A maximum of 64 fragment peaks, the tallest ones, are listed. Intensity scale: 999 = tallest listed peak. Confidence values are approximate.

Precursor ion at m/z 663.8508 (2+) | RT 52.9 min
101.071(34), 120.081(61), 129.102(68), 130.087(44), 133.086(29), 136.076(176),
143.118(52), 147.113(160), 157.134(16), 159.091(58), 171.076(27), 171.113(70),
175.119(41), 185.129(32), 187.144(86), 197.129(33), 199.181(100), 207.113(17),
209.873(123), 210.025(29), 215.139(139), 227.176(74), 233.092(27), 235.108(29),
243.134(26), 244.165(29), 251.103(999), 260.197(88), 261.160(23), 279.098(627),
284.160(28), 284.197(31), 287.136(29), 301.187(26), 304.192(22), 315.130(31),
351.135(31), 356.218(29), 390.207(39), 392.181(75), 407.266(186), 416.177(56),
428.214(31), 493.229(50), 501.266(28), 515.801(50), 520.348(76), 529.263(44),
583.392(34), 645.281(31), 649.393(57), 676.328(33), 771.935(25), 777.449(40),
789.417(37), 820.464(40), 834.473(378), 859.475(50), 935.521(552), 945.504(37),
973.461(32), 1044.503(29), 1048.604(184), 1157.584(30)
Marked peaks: {"imm. Q": 101.071, "imm. F": 120.081, "y(1)-H2O": 129.102, "y(1)-NH3": 130.087, "imm. Y": 136.076, "y(1)": 147.113, "LT-CO internal": 187.144, "LT-H2O internal": 197.129, "LT internal": 215.139, "EI internal": 243.134, "a(2)": 251.103, "y(2)": 260.197, "IF internal": 261.160, "b(2)": 279.098, "TGQ internal": 287.136, "GQE internal": 315.130, "b(3)": 392.181, "y(3)": 407.266, "TGQE internal": 416.177, "GQEI internal": 428.214, "b(4)": 493.229, "y(9)-H2O++": 515.801, "y(4)": 520.348, "y(5)": 649.393, "y(6)": 777.449, "y(7)": 834.473, "y(8)": 935.521, "y(9)": 1048.604}
Call: DYLTGQEIFLK
Confidence: high
Next best: nothing close
Mods: none
Calculated monoisotopic mass: 1325.6867 Da
Error: +0.2 ppm
Source protein: Molybdenum cofactor biosynthesis bifunctional protein (moaC/mobA, Q55370)

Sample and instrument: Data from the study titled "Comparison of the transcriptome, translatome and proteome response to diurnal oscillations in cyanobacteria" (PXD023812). Taxon: Synechocystis sp. PCC 6803 substr. GT-I. Sample conditions: strain: PCC 6803 substrain GT-I; material: cells; medium: BG-11; setting: turbidostat photobioreactor, artificial day-night light regime, 7% CO2. For digestion, trypsin was used. MS instrument: Q Exactive HF | fragmentation: HCD.